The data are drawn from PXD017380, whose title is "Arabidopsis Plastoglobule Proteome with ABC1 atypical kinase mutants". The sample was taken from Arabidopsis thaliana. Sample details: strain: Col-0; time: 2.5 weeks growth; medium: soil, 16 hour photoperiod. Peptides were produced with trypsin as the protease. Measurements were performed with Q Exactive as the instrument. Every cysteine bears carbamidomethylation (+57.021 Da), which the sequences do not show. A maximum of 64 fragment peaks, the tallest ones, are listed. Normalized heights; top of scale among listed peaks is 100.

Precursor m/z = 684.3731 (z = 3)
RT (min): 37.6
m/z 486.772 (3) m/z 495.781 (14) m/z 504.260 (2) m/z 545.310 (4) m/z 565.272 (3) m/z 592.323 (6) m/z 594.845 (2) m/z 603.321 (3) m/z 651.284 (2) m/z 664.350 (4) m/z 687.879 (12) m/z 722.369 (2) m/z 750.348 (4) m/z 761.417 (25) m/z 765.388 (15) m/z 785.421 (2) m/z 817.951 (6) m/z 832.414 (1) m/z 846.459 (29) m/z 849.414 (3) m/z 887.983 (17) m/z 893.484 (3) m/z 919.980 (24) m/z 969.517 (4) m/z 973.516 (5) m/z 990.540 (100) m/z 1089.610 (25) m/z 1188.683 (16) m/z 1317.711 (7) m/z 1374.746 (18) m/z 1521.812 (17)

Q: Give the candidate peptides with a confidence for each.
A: IVM(ox)GLFGEVVPKTVENFR
Probability: 99%
Not ruled out: none in contention

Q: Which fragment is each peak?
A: 486.772 = y8-H2O(2+); 495.781 = y8(2+); 545.310 = y9(2+); 565.272 = y4; 594.845 = y10(2+); 664.350 = y5; 687.879 = y12(2+); 761.417 = y13(2+); 765.388 = y6; 817.951 = y14(2+); 846.459 = y15(2+); 887.983 = y16-CH4SO(2+); 893.484 = y7; 919.980 = y16(2+); 969.517 = y17(2+); 973.516 = y8-NH3; 990.540 = y8; 1089.610 = y9; 1188.683 = y10; 1317.711 = y11; 1374.746 = y12; 1521.812 = y13

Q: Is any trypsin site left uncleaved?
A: 1 left uncut: after K12.

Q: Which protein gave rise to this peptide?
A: Peptidyl-prolyl cis-trans isomerase CYP20-3, chloroplastic (CYP20-3, P34791), residues 111 to 128; number of other genes with the same peptide: 2.